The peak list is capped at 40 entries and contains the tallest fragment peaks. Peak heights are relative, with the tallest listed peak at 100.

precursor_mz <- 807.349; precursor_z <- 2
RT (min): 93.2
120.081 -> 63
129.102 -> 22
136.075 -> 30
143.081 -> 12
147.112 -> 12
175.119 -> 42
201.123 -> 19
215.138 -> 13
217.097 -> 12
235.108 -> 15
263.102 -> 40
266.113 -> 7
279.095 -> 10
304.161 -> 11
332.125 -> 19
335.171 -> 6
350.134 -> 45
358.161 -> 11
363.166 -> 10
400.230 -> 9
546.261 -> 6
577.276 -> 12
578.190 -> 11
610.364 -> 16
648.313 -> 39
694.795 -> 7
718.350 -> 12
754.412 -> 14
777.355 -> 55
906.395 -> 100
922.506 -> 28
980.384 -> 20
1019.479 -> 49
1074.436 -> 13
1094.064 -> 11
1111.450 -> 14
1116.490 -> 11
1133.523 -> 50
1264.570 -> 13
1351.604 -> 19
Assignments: y1 +R (175.119); y2 +E (304.161); y4 +C[Carbamidomethyl]L (577.276); y5 +A (648.313); y6 +E (777.355); y7 +E (906.395); y8 +L (1019.479); y9 +N (1133.523); y10 +M (1264.570); y11 +S (1351.604); b2 +FD (263.102); b3 +S (350.134); y9-NH3 (1116.490); b3-H2O (332.125); b5-NH3 (578.190); a2 (235.108); F immonium (120.081)
Candidates:
#1 FDSMNLEEAC[Carbamidomethyl]LER [firm]
Modified residues: carbamidomethylation on C10
Molecular formula: C66H104N18O25S2
Share of listed intensity explained: 65%
Taxon: Mus musculus

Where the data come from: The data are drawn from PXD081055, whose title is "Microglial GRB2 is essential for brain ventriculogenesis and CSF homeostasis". Species sampled: Mus musculus. The sample: material: whole brain; genotype: wild type (Grb2 fl/fl control). Digestion protease: trypsin. Setup: Q Exactive Plus, HCD.